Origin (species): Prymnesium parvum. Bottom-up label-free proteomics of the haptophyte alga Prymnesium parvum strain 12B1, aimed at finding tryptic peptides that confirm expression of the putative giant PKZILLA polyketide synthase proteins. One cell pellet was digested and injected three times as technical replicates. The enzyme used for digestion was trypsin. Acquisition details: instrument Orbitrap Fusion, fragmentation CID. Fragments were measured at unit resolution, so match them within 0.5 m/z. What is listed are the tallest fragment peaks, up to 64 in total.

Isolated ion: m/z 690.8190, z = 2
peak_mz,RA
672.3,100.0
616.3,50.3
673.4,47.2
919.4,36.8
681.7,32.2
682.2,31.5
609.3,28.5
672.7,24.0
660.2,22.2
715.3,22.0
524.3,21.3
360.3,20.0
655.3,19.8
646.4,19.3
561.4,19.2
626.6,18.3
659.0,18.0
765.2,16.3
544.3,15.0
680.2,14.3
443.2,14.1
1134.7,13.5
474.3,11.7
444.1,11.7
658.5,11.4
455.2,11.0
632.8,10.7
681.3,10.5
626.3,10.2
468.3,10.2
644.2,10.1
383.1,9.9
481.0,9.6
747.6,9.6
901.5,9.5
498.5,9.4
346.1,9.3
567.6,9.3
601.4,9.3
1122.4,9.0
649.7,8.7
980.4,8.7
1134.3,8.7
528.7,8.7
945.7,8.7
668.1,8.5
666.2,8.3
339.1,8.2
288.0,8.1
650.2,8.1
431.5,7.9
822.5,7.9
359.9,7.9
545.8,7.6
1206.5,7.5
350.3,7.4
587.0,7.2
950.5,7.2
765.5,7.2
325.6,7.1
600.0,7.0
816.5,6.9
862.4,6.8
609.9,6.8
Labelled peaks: 616.3 = y6, 919.4 = y9, 681.7 = parent-H2O++, 715.3 = y7, 524.3 = y10++, 360.3 = y3, 765.2 = b7, 1134.7 = y11, 666.2 = b6, 822.5 = b8, 1206.5 = b12, 950.5 = b9, 862.4 = y8
Match: M[+15.9949]VSQGM[+15.9949]VGQANAR, probability 0.99
Formula: C53H93N19O20S2
Explained intensity: 26%
Bond coverage: 10 of 12
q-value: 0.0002
Source protein: RuvB-like helicase (AB1Y20_021979, A0AB34JHG6)
Location: 104-116
Organism: Prymnesium parvum
Precursor neutral mass: 1379.623 Da
Order not fixed by the main ion series: M1-V2, N11-A12